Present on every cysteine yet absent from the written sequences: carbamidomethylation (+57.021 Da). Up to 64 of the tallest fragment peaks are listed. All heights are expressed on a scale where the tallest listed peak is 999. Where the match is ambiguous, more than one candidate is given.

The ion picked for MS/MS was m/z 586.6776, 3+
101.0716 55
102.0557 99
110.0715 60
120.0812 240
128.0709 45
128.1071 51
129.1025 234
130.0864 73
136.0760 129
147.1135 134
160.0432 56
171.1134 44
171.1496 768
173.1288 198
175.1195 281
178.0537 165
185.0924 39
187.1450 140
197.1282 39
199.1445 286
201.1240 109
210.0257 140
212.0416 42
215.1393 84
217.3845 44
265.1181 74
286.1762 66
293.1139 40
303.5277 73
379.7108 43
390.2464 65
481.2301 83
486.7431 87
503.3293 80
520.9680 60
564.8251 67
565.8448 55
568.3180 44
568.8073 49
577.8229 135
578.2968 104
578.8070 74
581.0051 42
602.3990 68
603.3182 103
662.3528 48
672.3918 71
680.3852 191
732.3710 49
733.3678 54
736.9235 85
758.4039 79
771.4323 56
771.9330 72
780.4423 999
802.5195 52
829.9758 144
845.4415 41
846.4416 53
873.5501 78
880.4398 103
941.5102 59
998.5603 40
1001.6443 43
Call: VVSINDEKASLVLSKR, 99%
Modified residues: none
Chemical formula: C76H136N22O25
Calculated monoisotopic mass: 1757.0047 Da
Precursor mass error: +3.6 ppm
Intensity explained: 54%
Bond coverage: 12 of 15
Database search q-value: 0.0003
From protein: 30S ribosomal protein S1 (rpsA, A0ABT6THN4)
Position in protein: 93-108
Residues whose order the peaks leave open: N5-D6, S10-L11, S14-K15
Explained peaks: E immonium 102.0557 | a(2) 171.1496 | int. SI-CO 173.1288 | y(1) 175.1195 | b(2) 199.1445 | int. SI 201.1240 | b(3) 286.1762 | y(3) 390.2464 | y(4) 503.3293 | y(10)++ 565.8448 | b(11)++ 578.8070 | precursor-NH3+++ 581.0051 | y(5) 602.3990 | y(12)++ 680.3852 | y(13)++ 736.9235 | y(14)-H2O++ 771.4323 | y(14)-NH3++ 771.9330 | y(14)++ 780.4423 | y(7) 802.5195 | y(15)++ 829.9758 | y(8) 873.5501 | y(9) 1001.6443

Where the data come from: The biological source of the sample is Cohnella sp. Conditions of this sample: strain: 56 VKM B-36720; genome: JAZDQE000000000; material: culture supernatant (secretome); extract: in-gel tryptic digest. Enzyme used for proteolysis: trypsin. Spectra were recorded on Q Exactive HF using HCD fragmentation.